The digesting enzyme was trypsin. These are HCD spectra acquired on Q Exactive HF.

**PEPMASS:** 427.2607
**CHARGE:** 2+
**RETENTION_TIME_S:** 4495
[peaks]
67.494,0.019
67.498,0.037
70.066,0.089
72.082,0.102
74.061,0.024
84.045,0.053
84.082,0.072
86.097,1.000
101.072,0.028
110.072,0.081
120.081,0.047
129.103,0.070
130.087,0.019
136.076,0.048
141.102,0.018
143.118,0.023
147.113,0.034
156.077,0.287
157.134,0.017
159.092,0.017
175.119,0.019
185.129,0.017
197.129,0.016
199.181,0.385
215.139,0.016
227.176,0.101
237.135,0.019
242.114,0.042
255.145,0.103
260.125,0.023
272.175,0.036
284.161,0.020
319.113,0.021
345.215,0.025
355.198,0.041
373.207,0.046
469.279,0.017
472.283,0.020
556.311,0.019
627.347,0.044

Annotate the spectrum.
immonium V = 72.082, immonium T = 74.061, immonium L/I = 86.097, immonium H = 110.072, y1 = 156.077, LA-28 internal = 157.134, LA internal = 185.129, TL-18 internal = 197.129, a2 = 199.181, TL internal = 215.139, b2 = 227.176, y2-18 = 237.135, AST-18 internal = 242.114, y2 = 255.145, AST internal = 260.125, LAST internal = 373.207, y4 = 469.279, y5 = 556.311, y6 = 627.347

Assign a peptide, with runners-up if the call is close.
* LLASTLVH (confident)